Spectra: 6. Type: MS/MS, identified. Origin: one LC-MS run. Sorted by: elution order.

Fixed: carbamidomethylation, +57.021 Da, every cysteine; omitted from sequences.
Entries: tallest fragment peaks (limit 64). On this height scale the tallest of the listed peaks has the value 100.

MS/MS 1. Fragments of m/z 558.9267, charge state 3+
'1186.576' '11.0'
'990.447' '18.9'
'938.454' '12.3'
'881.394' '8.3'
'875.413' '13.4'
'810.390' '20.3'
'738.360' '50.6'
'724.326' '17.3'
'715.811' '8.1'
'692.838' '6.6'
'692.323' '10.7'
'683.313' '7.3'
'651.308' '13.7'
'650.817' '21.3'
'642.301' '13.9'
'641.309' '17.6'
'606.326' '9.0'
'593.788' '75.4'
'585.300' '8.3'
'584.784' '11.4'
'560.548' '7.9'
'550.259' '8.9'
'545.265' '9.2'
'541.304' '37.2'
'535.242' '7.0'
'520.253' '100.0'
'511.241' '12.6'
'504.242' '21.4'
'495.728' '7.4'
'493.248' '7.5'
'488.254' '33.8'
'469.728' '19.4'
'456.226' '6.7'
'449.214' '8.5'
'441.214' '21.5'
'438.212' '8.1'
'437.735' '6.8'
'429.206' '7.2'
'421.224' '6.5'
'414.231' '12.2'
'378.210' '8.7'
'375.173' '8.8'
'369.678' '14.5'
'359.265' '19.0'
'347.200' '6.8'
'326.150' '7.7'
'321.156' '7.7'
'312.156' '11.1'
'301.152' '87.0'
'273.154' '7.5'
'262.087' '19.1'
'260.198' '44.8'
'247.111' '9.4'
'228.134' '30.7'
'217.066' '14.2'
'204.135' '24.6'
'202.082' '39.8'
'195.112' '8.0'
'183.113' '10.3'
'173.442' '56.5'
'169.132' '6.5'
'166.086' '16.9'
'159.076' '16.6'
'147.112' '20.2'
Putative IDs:
  GAVM(ox)NPVDHPHGGGEGK, probability 0.99
Modifications: oxidation on M4
Theoretical neutral mass: 1673.7580 Da
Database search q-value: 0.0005
From protein: Large ribosomal subunit protein uL2 (rplB, Q8RIF8)
Peaks accounted for: 593.788: y12²⁺, 738.360: y8, 228.134: b3, 204.135: y2, 504.242: y6, 650.817: y13²⁺, 147.112: y1, 990.447: y10, 641.309: y7, 724.326: y14²⁺, 369.678: y8²⁺, 642.301: y13-NH3²⁺, 875.413: y9, 584.784: y12-H2O²⁺, 312.156: y7-H2O²⁺, 1186.576: y12, 545.265: y11²⁺, 375.173: b4, 438.212: y9²⁺, 715.811: y14-NH3²⁺, 321.156: y7²⁺, 495.728: y10²⁺, 429.206: y5-H2O

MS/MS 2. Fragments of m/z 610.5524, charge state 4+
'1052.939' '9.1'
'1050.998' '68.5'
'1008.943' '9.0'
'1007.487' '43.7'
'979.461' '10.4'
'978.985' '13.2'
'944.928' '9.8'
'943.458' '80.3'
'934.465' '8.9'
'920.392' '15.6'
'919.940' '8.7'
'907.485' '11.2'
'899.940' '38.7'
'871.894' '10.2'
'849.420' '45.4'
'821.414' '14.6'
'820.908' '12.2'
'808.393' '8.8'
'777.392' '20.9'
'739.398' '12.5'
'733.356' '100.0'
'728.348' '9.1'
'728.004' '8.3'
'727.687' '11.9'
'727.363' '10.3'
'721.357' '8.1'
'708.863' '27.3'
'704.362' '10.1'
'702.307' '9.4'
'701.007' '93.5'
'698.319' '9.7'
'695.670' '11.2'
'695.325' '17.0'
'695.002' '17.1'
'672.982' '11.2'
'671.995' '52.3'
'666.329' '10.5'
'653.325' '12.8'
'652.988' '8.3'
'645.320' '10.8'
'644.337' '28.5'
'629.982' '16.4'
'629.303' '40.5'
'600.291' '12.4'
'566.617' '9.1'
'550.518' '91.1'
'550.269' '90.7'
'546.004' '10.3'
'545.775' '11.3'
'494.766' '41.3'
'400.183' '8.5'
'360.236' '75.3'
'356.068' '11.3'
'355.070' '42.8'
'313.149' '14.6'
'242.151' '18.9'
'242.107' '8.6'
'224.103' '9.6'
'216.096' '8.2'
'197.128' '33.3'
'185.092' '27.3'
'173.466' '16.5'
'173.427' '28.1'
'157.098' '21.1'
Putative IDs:
  AAVPSGASTGSHEAVELRDEDKGR, probability 0.99
Modifications: none
Theoretical neutral mass: 2438.1786 Da
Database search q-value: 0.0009
From protein: Enolase (eno, Q8RI55)
Peaks accounted for: 733.356: y21³⁺, 701.007: y20³⁺, 550.518: y21⁴⁺ 13C, 550.269: y21⁴⁺, 943.458: y17²⁺, 360.236: y3, 1050.998: y20²⁺, 671.995: y19³⁺, 849.420: y15²⁺, 1007.487: y19²⁺, 494.766: y8²⁺, 629.303: y17³⁺, 899.940: y16²⁺, 197.128: VP internal, 644.337: y11²⁺, 185.092: PS internal, 708.863: y12²⁺, 157.098: PS-CO internal, 777.392: y13²⁺, 242.151: b3, 821.414: y14²⁺ 13C, 978.985: y18²⁺, 653.325: y18³⁺ 13C, 600.291: y16³⁺, 820.908: y14²⁺, 702.307: y6-NH3, 566.617: y15³⁺, 934.465: y17-H2O²⁺, 400.183: PSGAS internal, 652.988: y18³⁺

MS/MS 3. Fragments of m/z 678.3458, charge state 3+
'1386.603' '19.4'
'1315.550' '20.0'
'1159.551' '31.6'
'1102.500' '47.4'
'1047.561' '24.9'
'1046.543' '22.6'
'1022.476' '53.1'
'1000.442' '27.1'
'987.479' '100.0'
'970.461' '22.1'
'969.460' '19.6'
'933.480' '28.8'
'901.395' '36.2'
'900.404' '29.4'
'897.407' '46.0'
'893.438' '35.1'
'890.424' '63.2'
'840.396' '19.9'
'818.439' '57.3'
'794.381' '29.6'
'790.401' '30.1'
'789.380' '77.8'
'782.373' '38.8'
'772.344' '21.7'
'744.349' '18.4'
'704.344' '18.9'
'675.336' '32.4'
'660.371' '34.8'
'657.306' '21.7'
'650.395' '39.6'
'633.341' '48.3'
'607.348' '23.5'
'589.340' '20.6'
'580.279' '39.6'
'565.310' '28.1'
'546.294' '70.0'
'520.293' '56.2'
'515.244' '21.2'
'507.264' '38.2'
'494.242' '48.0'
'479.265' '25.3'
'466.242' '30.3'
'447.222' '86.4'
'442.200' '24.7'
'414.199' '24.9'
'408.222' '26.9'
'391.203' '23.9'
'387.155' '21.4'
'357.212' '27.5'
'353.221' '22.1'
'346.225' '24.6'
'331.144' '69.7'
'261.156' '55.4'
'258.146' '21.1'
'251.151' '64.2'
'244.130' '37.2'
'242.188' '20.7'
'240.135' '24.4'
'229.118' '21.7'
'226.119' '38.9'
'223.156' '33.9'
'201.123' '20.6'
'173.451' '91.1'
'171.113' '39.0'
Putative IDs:
  IDKYLQGIDPTNEVGNEK, probability 0.99
Modifications: none
Theoretical neutral mass: 2032.0113 Da
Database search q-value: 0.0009
From protein: Nucleotide sugar dehydrogenase (wbtE, D5RFH2)
Peaks accounted for: 987.479: y9, 447.222: y4, 789.380: y7, 546.294: y5, 890.424: y8, 818.439: b7, 494.242: y9²⁺, 1102.500: y10, 675.336: y6, 357.212: b3, 414.199: QGID internal, 1046.543: b9, 970.461: y9-NH3, 229.118: b2, 772.344: y7-NH3, 258.146: y2-H2O, 201.123: a2, 969.460: y9-H2O

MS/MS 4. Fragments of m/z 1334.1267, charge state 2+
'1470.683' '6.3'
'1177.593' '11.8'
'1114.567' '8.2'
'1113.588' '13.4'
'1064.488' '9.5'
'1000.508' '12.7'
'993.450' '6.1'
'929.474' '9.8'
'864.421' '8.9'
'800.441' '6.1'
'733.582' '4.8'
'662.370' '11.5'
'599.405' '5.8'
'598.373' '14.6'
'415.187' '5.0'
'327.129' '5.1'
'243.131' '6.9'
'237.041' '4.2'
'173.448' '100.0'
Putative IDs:
  IESQEGLDNFDEILAESDGIM(ox)VAR, probability 0.90
Modifications: oxidation on M21
Theoretical neutral mass: 2666.2381 Da
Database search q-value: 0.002
From protein: Pyruvate kinase (pyk, D5RFQ4)
Peaks accounted for: 1177.593: y11, 662.370: y6, 1064.488: y10, 864.421: y8, 243.131: b2, 993.450: y9

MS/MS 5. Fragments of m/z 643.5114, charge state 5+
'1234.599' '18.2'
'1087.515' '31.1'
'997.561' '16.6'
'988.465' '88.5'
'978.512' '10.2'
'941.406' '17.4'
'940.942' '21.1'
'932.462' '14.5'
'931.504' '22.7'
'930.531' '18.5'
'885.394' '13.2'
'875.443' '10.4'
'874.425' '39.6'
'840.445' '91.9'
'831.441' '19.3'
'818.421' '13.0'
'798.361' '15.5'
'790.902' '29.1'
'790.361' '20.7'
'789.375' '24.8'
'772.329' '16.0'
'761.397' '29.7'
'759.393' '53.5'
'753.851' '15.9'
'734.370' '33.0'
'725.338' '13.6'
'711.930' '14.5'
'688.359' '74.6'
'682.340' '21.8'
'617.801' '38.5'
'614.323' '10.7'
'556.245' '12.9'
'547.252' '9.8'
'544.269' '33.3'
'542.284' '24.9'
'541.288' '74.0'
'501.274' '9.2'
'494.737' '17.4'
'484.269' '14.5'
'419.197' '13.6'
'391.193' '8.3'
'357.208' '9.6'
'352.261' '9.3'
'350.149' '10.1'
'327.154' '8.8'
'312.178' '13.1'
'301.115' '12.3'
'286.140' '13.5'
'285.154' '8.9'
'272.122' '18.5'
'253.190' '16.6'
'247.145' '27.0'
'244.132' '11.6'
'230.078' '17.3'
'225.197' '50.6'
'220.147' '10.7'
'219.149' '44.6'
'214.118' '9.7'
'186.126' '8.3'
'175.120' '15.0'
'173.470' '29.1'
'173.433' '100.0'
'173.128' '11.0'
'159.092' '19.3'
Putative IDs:
  ESKNDSELGKYWASLGDVFVNDAFGTAHR, probability 0.90
Modifications: none
Theoretical neutral mass: 3212.5163 Da
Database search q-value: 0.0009
From protein: Phosphoglycerate kinase (pgk, Q8RFN7)
Peaks accounted for: 988.465: y9, 688.359: y6, 541.288: y5, 759.393: y7, 874.425: y8, 617.801: y11²⁺, 544.269: y10²⁺, 1087.515: y10, 789.375: b14-H2O²⁺, 940.942: b17²⁺, 159.092: imm(W), 1234.599: y11, 494.737: y9²⁺, 772.329: b7-H2O, 798.361: b14²⁺, 175.120: y1, 484.269: y4, 419.197: GDVF internal, 286.140: LGD internal, 885.394: b8-H2O, 312.178: y2, 556.245: b5-H2O, 301.115: NDA internal

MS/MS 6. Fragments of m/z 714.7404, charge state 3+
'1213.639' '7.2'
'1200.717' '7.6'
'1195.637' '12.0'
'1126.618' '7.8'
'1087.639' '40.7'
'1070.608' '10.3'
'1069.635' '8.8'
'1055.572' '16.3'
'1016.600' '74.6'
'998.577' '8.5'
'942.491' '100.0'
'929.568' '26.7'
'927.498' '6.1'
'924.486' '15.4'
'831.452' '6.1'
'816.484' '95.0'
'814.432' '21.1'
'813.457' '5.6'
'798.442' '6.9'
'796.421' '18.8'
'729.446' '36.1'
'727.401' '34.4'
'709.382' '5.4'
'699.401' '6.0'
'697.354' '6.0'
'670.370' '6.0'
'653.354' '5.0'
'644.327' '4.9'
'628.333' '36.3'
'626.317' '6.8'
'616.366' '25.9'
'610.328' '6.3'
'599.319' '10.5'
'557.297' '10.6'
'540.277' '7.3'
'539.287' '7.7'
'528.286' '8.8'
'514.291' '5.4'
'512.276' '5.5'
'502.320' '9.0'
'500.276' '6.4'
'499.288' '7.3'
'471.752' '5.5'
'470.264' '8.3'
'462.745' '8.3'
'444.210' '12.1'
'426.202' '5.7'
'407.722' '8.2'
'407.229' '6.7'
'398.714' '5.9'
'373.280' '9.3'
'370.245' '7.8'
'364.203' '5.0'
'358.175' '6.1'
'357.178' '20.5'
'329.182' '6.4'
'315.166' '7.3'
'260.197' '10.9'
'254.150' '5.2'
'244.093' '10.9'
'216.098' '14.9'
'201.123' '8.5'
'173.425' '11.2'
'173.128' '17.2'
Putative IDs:
  KAGIEEVSQLASLSLNELLK, probability 0.99
Modifications: none
Theoretical neutral mass: 2141.1943 Da
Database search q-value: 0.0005
From protein: DNA-directed RNA polymerase subunit alpha (rpoA, Q8RE44)
Peaks accounted for: 942.491: b9, 816.484: y7, 1016.600: y9, 1087.639: y10, 628.333: b6, 729.446: y6, 727.401: b7, 929.568: y8, 616.366: y5, 814.432: b8, 357.178: LNE internal, 796.421: b8-H2O, 173.128: SL-CO internal, 1055.572: b10, 924.486: b9-H2O, 216.098: SQ internal, 444.210: EVSQ internal, 1195.637: b12-H2O, 260.197: y2, 244.093: NE internal, 1070.608: y10-NH3, 373.280: y3, 502.320: y4, 1069.635: y10-H2O, 528.286: b10²⁺, 201.123: SL internal, 462.745: b9-H2O²⁺, 470.264: LNEL internal, 407.722: b8²⁺, 370.245: b4, 1126.618: b11, 1200.717: y11, 499.288: b5, 315.166: VSQ internal, 1213.639: b12, 329.182: SQL internal, 699.401: y13-H2O²⁺, 398.714: b8-H2O²⁺, 813.457: y15-H2O²⁺, 471.752: b9²⁺, 709.382: b7-H2O, 364.203: b7²⁺

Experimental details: The sample material stems from Fusobacterium nucleatum subsp. nucleatum ATCC 23726. Experimental condition: strain: ATCC 23726. Proteolytic enzyme: trypsin. Fragment spectra were generated by HCD and measured on Orbitrap Fusion.